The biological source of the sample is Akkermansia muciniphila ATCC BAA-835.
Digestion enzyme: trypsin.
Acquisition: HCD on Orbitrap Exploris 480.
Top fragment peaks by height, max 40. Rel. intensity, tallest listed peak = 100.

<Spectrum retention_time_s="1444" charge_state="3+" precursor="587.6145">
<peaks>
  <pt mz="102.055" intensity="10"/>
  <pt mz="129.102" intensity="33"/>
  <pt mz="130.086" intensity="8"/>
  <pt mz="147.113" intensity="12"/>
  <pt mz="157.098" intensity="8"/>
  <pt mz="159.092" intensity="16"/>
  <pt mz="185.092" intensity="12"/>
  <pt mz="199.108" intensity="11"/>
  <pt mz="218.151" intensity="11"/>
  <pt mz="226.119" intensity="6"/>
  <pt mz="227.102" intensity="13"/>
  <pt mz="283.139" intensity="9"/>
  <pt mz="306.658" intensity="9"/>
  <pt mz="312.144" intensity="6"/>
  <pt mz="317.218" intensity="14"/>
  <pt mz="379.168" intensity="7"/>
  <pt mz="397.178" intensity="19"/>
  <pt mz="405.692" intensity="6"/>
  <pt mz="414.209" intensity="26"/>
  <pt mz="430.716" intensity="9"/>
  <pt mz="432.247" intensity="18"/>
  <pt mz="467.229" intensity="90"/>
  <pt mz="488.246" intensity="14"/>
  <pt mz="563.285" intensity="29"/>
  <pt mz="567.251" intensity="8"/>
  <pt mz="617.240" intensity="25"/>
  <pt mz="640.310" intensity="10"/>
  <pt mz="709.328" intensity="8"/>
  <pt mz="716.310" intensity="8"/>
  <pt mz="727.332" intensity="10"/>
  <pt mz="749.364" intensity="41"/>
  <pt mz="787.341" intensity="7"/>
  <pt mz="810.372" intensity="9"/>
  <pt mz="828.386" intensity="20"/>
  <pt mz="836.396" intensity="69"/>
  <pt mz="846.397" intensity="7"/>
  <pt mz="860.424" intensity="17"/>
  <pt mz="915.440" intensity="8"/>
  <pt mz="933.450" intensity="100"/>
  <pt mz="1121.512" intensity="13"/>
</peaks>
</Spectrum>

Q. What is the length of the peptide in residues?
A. Number of residues: 16.

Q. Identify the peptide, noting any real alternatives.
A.
#1 GNKNPESTPSWMDVAK, 99%

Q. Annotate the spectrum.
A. 102.055 [E immonium] | 129.102 [y1-H2O+] | 130.086 [y1-NH3+] | 147.113 [y1+] | 157.098 [internal PS-CO] | 159.092 [W immonium] | 185.092 [internal PS] | 199.108 [internal TP] | 218.151 [y2+] | 227.102 [internal PE] | 283.139 [b3-NH3+] | 312.144 [b6-NH3++] | 317.218 [y3+] | 397.178 [b4-NH3+] | 405.692 [b8-H2O++] | 414.209 [b4+] | 432.247 [y4+] | 467.229 [y8++] | 563.285 [y5+] | 617.240 [internal PSWMD] | 640.310 [b6+] | 709.328 [b7-H2O+] | 716.310 [internal PSWMDV] | 727.332 [b7+] | 749.364 [y6+] | 810.372 [b8-H2O+] | 828.386 [b8+] | 836.396 [y7+] | 915.440 [y8-H2O+] | 933.450 [y8+]

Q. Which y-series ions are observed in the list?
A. y1, y2, y3, y4, y5, y6, y7 and y8.

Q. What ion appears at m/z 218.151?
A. The peak at m/z 218.151 is the ion y2+, which here means the last 2 residues (AK), charge 1+.

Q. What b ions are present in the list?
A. b4, b6, b7 and b8.

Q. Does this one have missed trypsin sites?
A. Yes, 1; the enzyme did not cut after K3.